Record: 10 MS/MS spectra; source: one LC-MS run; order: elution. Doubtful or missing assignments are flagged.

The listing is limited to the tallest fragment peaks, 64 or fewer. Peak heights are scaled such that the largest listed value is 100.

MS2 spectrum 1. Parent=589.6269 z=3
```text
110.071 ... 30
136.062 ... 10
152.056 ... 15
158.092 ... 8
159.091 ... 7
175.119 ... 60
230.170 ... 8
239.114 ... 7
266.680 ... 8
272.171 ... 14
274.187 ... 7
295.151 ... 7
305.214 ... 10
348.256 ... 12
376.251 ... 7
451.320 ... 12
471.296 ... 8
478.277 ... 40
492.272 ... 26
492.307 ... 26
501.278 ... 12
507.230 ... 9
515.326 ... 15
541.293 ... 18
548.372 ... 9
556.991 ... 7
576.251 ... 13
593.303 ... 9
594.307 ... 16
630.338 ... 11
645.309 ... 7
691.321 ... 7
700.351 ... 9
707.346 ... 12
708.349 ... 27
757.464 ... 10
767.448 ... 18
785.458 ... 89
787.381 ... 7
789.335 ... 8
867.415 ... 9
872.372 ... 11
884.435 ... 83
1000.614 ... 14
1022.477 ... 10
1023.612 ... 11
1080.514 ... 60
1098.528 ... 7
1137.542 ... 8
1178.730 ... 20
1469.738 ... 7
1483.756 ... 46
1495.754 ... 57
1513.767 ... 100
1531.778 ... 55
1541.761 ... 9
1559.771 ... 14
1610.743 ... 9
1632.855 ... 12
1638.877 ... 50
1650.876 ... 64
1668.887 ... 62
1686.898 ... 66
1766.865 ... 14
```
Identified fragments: b5-H3PO4 (785.458), y7 (884.435), y1 (175.119), imm. H (110.071), b2-NH3 (515.326), precursor (1766.865), a1 (348.256), whole tag (305.214), y5 (700.351), y7-NH3 (867.415), b2++ (266.680), y1-NH3 (158.092), y10-H3PO4 (1137.542), y6 (787.381), y2-NH3 (295.151), imm. W (159.091), b1 (376.251)
Likeliest peptide: (tmtpro)-ARPSS(ph)PSTTWHR
Confidence in the match: fairly high
Other possibilities: (tmtpro)-ARPS(ph)SPSTTWHR (very low)
PTMs: a TMTpro tag on the N-terminus and phosphorylation on S5; Molecular formula: C67[13C]7H117N22[15N]2O24P

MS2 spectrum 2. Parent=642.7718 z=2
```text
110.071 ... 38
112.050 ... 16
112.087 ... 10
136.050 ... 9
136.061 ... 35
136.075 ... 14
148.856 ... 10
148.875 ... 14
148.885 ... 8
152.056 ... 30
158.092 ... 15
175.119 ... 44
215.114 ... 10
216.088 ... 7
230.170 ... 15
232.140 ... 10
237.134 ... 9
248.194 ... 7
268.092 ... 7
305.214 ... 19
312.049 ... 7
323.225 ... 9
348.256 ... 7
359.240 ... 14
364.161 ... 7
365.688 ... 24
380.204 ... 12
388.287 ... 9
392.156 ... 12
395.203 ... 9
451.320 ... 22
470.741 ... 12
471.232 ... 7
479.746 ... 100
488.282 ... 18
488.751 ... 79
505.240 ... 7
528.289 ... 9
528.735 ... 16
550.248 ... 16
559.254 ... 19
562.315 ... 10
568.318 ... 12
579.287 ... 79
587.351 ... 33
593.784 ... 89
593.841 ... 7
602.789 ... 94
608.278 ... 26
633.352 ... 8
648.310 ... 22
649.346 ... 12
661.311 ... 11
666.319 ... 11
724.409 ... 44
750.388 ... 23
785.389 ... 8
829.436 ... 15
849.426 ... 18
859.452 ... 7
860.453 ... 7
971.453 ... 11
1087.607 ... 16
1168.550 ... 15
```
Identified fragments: precursor-H3PO4++ (593.784), y1 (175.119), b2 (559.254), whole tag (305.214), y1-NH3 (158.092), imm. Y (136.075), imm. R-NH3 (112.087), y2-NH3 (215.114), y2 (232.140), y3 (395.203)
Likeliest peptide: (tmtpro)-S(ph)SC(cam)NGYGR
Confidence in the match: very low
Other possibilities: (tmtpro)-SS(ph)C(cam)NGYGR (very low)

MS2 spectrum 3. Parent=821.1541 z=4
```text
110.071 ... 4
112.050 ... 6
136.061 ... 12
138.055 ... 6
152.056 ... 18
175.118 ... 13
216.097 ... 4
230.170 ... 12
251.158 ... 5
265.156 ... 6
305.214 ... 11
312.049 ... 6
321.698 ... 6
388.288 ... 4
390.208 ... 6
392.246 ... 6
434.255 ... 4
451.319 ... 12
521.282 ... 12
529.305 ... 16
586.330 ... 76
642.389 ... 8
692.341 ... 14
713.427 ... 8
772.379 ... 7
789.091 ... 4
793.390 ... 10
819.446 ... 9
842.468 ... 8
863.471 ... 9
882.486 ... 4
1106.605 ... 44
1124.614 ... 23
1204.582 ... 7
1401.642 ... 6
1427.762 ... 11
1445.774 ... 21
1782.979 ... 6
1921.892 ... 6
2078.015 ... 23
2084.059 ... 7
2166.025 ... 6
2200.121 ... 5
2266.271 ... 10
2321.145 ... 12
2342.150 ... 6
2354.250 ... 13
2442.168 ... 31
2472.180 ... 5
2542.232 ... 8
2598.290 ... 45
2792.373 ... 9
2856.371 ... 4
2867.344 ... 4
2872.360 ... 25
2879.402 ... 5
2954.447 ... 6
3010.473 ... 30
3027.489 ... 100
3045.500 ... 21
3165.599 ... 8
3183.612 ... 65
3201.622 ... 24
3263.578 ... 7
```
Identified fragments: y5 (586.330), b18-H3PO4 (2598.290), y10-H3PO4 (1106.605), y22-H2O (2872.360), b13 (2078.015), b2 (529.305), y1 (175.118), b15 (2321.145), whole tag (305.214), y22-H3PO4 (2792.373), y8-H3PO4 (863.471), b4 (713.427), y20-H3PO4 (2542.232), b5 (842.468), b3 (642.389), y16-H3PO4 (2084.059), y10 (1204.582), y18-H3PO4 (2342.150), b1 (392.246), b10 (1401.642), b2++ (265.156), y3 (390.208), y13-H3PO4 (1782.979), b3++ (321.698), imm. H (110.071)
Likeliest peptide: (tmtpro)-SHLAEEEGEDK(tmtpro)EDSRPPT(ph)PVSQR
Confidence in the match: fairly high
PTMs: a TMTpro tag on the N-terminus, a TMTpro tag on K11 and phosphorylation on T18; Molecular formula: C122[13C]14H220N35[15N]4O52P

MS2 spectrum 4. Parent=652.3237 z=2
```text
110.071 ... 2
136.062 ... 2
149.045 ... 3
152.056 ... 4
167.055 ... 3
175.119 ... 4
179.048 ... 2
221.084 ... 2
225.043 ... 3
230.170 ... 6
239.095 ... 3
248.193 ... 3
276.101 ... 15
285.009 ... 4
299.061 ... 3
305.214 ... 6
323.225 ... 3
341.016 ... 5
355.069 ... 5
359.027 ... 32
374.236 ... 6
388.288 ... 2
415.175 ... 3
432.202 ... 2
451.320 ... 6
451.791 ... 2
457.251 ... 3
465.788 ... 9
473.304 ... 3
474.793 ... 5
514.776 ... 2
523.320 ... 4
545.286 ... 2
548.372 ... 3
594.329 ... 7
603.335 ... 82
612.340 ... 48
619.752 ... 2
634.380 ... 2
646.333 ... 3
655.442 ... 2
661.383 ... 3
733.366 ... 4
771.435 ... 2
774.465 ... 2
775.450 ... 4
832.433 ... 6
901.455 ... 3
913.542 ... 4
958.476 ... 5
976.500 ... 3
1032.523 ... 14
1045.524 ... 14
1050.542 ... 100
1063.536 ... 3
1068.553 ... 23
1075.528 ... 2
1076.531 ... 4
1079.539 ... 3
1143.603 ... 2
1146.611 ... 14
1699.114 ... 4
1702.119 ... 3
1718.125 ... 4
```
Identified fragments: precursor-H3PO4++ (603.335), y2 (276.101), b6-H3PO4++ (465.788), whole tag (305.214), y7 (832.433), y6 (733.366), y3-NH3 (415.175), b4-H3PO4 (661.383), b2-H3PO4 (473.304), y5 (646.333), y4 (545.286), y1 (179.048), y3 (432.202), b6++ (514.776), b5-H3PO4 (774.465)
Likeliest peptide: (tmtpro)-S(ph)VSTLRPC(cam)
Confidence in the match: high
PTMs: a TMTpro tag on the N-terminus, phosphorylation on S1 and carbamidomethylation on C8; Molecular formula: C45[13C]7H92N13[15N]2O19PS; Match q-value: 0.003

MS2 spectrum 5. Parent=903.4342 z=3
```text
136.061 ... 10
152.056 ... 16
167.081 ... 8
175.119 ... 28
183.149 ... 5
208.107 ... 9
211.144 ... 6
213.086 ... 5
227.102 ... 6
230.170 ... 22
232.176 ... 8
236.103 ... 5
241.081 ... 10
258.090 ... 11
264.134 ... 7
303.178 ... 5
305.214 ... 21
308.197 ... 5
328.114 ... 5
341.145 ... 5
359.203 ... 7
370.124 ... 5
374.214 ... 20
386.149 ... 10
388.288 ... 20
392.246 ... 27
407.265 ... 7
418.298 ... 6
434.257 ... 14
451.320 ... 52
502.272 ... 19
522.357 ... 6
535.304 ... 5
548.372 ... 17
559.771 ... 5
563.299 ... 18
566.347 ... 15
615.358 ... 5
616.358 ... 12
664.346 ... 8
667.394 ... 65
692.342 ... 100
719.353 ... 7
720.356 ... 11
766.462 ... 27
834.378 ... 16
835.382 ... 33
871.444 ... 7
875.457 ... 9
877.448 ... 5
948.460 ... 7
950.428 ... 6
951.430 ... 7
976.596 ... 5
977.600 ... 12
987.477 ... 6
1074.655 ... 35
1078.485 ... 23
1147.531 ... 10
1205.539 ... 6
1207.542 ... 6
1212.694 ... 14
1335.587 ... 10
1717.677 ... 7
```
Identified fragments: b3 (692.342), y3 (667.394), y1 (451.320), y4 (766.462), whole tag (305.214), b2 (563.299), y2 (566.347), b1 (434.257), y6 iso1 (977.600), internal PC(cam)Q (386.149), y9++ (664.346), internal PPLV (407.265), b7 (1205.539), y9-H3PO4++ (615.358), y6 (976.596), a2 (535.304), internal PPL (308.197)
Likeliest peptide: (tmtpro)-EEEPC(cam)QQSSSS(ph)PPLVTDK(tmtpro) at M+2
Confidence in the match: medium
Other possibilities: (tmtpro)-EEEPC(cam)QQSSS(ph)SPPLVTDK(tmtpro) at M+2 (very low)

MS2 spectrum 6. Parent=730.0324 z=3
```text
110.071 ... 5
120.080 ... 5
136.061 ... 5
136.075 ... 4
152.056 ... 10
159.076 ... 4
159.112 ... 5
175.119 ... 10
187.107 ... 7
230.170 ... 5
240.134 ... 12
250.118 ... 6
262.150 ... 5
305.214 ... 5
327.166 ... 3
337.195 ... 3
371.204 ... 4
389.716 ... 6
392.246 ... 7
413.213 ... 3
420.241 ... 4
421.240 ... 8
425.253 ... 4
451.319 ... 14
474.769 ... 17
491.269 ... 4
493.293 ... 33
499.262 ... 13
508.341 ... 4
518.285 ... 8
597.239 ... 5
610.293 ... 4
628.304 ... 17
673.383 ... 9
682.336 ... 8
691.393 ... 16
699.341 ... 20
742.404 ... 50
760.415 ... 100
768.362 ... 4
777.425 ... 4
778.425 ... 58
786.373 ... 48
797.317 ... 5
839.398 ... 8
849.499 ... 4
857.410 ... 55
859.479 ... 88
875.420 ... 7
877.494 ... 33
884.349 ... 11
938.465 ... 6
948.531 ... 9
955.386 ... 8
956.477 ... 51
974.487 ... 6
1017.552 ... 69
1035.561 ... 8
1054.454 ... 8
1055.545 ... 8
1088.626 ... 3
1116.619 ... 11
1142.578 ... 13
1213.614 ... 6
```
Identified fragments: b5-H2O (760.415), b6-H2O (859.479), b8-H2O (1017.552), b5 (778.425), y9-H3PO4 (857.410), y10-H3PO4 (956.477), y8-H3PO4 (786.373), b2 (493.293), b6 (877.494), y7-H3PO4 (699.341), y6-H3PO4 (628.304), b4 (691.393), y5-H3PO4 (499.262), y12-H3PO4 (1142.578), b9-H2O (1116.619), y8 (884.349), y1 (175.119), b7 (948.531), b4-H2O (673.383), b8 (1035.561), y17-H2O++ (839.398), y9 (955.386), y10 (1054.454), y11-H3PO4 (1055.545), internal SV (187.107), b1 (392.246), y13-H3PO4 (1213.614), whole tag (305.214), internal SV-CO (159.112), y7 (797.317), y2 (262.150), y5 (597.239), internal AS (159.076), a6 (849.499), y4-NH3 (413.213)
Likeliest peptide: (tmtpro)-STPTSVASVVASAES(ph)PASR
Confidence in the match: high
PTMs: a TMTpro tag on the N-terminus and phosphorylation on S15; Molecular formula: C82[13C]7H152N23[15N]2O36P; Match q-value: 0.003

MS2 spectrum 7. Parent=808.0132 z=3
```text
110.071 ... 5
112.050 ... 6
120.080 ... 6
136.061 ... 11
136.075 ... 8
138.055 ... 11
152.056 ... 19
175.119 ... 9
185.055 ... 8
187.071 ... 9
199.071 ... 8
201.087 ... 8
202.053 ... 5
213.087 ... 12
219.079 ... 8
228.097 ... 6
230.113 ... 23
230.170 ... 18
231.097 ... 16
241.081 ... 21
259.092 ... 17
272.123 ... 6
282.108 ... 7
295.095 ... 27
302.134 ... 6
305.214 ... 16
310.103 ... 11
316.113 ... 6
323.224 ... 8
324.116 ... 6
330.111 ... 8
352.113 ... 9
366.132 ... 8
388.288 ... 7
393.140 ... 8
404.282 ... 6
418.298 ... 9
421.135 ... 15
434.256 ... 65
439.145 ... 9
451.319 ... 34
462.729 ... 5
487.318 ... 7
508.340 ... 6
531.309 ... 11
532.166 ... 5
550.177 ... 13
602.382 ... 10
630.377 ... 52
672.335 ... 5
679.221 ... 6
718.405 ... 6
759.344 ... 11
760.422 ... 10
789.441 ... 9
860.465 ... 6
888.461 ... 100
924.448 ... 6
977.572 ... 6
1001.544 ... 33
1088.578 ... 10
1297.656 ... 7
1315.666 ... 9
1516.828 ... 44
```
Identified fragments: b5 (888.461), b1 (434.256), b3 (630.377), b6 (1001.544), y2 (295.095), whole tag (305.214), y2-CH4SO (231.097), b2 (531.309), b7 (1088.578), a3 (602.382), y3 (366.132), internal AEA (272.123), internal GEE (316.113), y3-CH4SO (302.134), a5 (860.465)
Likeliest peptide: (tmtpro)-EPVEELSDS(ph)AGEEVAEAM(ox)E at M+1
Confidence in the match: fairly high
PTMs: a TMTpro tag on the N-terminus, phosphorylation on S9 and oxidation on M18; Molecular formula: C90[13C]7H155N20[15N]2O45PS; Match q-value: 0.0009

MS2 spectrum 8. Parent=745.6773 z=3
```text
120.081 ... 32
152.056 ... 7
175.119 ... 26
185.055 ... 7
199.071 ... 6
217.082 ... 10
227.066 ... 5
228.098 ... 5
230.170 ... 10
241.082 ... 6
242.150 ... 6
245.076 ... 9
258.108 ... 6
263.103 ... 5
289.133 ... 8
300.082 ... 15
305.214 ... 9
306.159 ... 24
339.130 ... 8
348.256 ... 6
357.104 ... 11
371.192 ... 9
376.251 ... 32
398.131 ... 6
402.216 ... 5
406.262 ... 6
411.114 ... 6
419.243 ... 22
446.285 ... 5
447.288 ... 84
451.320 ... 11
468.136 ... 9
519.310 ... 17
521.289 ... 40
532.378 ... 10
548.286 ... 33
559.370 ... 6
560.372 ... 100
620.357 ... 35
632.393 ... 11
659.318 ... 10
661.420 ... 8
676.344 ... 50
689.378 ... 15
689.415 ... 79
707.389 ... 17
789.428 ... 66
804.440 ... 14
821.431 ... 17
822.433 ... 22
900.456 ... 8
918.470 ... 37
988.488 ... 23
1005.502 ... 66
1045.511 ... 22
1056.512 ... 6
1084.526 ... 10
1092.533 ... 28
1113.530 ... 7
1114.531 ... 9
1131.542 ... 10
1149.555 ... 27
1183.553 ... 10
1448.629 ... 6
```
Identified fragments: b3 (560.372), b2 (447.288), b4 (689.415), y6 (789.428), y8 (1005.502), y5 (676.344), y7 (918.470), y4 (548.286), b1 (376.251), y9 (1092.533), y10 (1149.555), y1 (175.119), y2 (306.159), b7-H3PO4 (988.488), b8-H3PO4 (1045.511), y3 (419.243), b5 (804.440), internal SE (217.082), y5-NH3 (659.318), y10-H2O (1131.542), a3 (532.378), whole tag (305.214), internal ELQ (371.192), internal ED (245.076), y7-H2O (900.456), y2-NH3 (289.133), a4 (661.420), a1 (348.256), internal QE (258.108), internal LQ (242.150), y13-H3PO4 (1448.629), internal SE-H2O (199.071), y3-NH3 (402.216), internal ED-H2O (227.066)
Likeliest peptide: (tmtpro)-AALEDS(ph)N(deam)GSSELQEIMR
Confidence in the match: fairly high
PTMs: a TMTpro tag on the N-terminus, phosphorylation on S6 and deamidation on N7; Molecular formula: C82[13C]7H149N22[15N]2O38PS

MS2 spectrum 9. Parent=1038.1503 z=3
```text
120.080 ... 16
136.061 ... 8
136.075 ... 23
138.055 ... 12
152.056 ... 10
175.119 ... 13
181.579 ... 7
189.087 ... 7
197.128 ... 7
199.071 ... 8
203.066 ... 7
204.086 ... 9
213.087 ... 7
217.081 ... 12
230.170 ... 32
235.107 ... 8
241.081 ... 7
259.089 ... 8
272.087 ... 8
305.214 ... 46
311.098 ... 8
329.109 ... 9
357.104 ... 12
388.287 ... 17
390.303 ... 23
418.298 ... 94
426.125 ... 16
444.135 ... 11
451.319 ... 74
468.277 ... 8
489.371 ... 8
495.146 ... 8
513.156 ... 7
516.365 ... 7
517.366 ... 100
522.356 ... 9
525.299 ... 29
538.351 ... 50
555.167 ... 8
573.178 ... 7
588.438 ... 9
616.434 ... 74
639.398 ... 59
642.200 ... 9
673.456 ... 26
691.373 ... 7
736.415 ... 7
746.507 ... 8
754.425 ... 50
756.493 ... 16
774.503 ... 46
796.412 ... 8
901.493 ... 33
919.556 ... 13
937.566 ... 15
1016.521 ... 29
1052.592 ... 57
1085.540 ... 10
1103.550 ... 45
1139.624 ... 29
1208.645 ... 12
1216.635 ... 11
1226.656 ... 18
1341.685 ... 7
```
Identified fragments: b2 (517.366), b1 (418.298), y1 (451.319), b3 (616.434), y3 (639.398), b7 (1052.592), y2 (538.351), y4 (754.425), whole tag (305.214), b5 (774.503), y7 (1103.550), y5 (901.493), y6 (1016.521), b8 (1139.624), b4 (673.456), imm. Y (136.075), a1 (390.303), b9 (1226.656), imm. F (120.080), b5-H2O (756.493), b6 (937.566), b6-H2O (919.556), internal SE (217.081), b9-H2O (1208.645), y8 (1216.635), y7-H2O (1085.540), a3 (588.438), a5 (746.507), internal SE-H2O (199.071), a2 (489.371), internal DS (203.066), internal TS (189.087), y4-H2O (736.415), b10 (1341.685)
Likeliest peptide: (tmtpro)-LVVGTYDSSN(deam)GS(ph)DSELSDFDTSK(tmtpro)
Confidence in the match: fairly high
PTMs: a TMTpro tag on the N-terminus, deamidation on N10, phosphorylation on S12 and a TMTpro tag on K23; Molecular formula: C117[13C]14H205N26[15N]4O54P

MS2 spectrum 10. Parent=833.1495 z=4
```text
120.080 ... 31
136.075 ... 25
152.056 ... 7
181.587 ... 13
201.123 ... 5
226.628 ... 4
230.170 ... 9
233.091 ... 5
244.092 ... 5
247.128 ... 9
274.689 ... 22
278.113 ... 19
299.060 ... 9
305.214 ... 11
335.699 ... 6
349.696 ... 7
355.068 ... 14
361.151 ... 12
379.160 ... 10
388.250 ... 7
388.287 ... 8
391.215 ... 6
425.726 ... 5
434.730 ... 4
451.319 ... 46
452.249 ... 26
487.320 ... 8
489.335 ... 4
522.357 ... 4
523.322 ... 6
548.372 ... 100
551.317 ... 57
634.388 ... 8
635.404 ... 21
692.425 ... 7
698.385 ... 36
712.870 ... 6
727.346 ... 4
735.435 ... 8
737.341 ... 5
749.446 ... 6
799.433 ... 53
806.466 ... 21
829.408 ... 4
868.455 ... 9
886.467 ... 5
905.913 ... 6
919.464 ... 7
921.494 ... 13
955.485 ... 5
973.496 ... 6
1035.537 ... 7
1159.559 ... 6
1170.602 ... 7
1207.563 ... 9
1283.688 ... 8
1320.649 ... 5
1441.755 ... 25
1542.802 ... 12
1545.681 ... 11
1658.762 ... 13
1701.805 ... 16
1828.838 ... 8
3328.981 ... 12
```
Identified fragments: y2 (548.372), y1 (451.319), b1 (452.249), y2++ (274.689), y3 (635.404), whole tag (305.214)
Likeliest peptide: (tmtpro)-M(ox)AAAGPGAALSPGRC(cam)DS(ph)DPASPGAQ(deam)SPK(tmtpro)
Confidence in the match: very low
Other possibilities: (tmtpro)-M(ox)AAAGPGAALS(ph)PGRC(cam)DSDPASPGAQSPK(tmtpro) at M+1 (very low)

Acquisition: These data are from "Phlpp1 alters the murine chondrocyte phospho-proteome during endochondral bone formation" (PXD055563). This sample is of Mus musculus origin. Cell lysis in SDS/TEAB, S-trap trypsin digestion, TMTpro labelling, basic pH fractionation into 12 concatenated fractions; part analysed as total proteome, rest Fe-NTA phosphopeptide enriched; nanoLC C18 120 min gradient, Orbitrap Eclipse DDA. Recorded for this sample: material: chondrocytes; extract: phosphopeptide enriched (Fe-NTA); fraction: 07. The proteins underwent trypsin digestion.